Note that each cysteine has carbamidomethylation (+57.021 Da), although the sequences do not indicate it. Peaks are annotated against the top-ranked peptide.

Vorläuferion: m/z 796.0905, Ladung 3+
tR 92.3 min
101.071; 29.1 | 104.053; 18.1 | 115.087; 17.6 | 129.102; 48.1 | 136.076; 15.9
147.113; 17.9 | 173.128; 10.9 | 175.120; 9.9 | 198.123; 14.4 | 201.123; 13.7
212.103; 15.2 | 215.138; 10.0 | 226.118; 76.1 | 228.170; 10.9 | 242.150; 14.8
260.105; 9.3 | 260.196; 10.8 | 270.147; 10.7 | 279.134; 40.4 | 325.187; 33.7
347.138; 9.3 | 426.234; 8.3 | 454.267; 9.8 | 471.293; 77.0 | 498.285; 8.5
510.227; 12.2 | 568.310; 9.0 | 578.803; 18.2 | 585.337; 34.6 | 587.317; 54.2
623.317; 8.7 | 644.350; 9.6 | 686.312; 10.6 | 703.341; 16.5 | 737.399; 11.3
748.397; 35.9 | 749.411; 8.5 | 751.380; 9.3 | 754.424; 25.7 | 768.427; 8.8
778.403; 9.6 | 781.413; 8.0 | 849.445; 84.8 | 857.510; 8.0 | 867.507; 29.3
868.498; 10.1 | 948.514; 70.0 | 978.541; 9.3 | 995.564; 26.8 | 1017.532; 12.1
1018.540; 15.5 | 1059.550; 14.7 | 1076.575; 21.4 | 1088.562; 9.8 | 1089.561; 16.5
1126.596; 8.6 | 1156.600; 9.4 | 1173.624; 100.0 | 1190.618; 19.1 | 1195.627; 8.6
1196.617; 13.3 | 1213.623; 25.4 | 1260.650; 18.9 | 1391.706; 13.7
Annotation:
147.11 → y(1)
260.20 → y(2)
471.29 → y(4)
585.34 → y(5)
748.40 → y(6)
849.45 → y(7)
948.51 → y(8)
1076.58 → y(9)
1173.62 → y(10)
587.32 → y(10)^2
1260.65 → y(11)
1391.71 → y(12)
228.17 → b(2)
754.42 → b(7)
867.51 → b(8)
995.56 → b(9)
498.29 → b(9)^2
1126.60 → b(10)
1213.62 → b(11)
129.10 → y(1)-H2O
454.27 → y(4)-NH3
568.31 → y(5)-NH3
1059.55 → y(9)-NH3
1156.60 → y(10)-NH3
578.80 → y(10)-NH3^2
751.38 → y(13)-H2O^2
737.40 → b(7)-NH3
978.54 → b(9)-NH3
1195.63 → b(11)-H2O
1196.62 → b(11)-NH3
173.13 → int. VT-CO
198.12 → int. PQ-CO
201.12 → int. VT
212.10 → int. NP
226.12 → int. PQ
242.15 → int. LQ
260.11 → int. QM
325.19 → int. PQV
347.14 → int. QMS
426.23 → int. PQVT
703.34 → int. PQVTYN
101.07 → imm. Q
104.05 → imm. M
136.08 → imm. Y
Top hit: VKQNGNLLQMSPQVTYNPNLK (confidence 0.99)
Mass error: +0.9 ppm
Explained intensity: 81%
Cleavages seen: 14 of 20
From protein: Sucrase-isomaltase, intestinal (Mgam, A0A571BF69)
Observed mass: 2385.250 Da
Residues whose order the peaks leave open: V1-K2, Q3-L7, P18-N19

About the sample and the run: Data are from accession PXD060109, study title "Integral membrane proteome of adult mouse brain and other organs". The sample analysed here came from Mus musculus. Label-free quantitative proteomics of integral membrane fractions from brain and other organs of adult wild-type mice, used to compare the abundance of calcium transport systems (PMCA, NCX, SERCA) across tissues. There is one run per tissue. The sample: genotype: wild type; material: intestine; extract: integral membrane fraction (carbonate-extracted); time: adult. The proteins underwent trypsin digestion.